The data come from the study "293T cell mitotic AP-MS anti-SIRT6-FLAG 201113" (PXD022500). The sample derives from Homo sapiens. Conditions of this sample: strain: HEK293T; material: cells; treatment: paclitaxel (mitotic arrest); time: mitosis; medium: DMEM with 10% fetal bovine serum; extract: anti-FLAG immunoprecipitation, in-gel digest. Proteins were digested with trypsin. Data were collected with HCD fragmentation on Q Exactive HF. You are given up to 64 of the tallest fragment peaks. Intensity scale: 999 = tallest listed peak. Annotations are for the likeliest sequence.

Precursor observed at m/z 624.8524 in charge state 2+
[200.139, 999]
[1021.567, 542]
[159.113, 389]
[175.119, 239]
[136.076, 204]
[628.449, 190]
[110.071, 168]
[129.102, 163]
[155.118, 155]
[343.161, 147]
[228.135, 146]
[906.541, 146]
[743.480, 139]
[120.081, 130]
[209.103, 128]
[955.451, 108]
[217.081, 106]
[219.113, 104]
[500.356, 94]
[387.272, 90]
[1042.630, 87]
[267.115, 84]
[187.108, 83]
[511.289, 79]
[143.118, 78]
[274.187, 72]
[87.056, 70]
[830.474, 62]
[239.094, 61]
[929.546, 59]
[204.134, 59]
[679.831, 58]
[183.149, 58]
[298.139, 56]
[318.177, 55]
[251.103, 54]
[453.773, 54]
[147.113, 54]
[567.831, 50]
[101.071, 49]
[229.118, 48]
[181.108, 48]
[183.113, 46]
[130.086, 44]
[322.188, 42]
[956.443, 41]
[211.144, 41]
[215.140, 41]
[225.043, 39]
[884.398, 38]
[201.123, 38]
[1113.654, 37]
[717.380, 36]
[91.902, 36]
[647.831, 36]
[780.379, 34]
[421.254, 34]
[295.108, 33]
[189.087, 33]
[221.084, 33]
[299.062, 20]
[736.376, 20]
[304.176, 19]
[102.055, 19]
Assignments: 200.14 [a2]; 1021.57 [y8]; 175.12 [y1]; 136.08 [imm(Y)]; 628.45 [y5]; 343.16 [b3]; 228.14 [b2]; 906.54 [y7]; 743.48 [y6]; 500.36 [y4]; 387.27 [y3]; 511.29 [y8 2+]; 274.19 [y2]; 87.06 [a1]; 453.77 [y7 2+]; 567.83 [y9 2+]; 229.12 [internal ID]; 201.12 [internal ID-CO]
Peptide candidates:
#1 [Carbamidomethyl]-GIDYDKLIVR	0.80
Observed mass: 1247.690 Da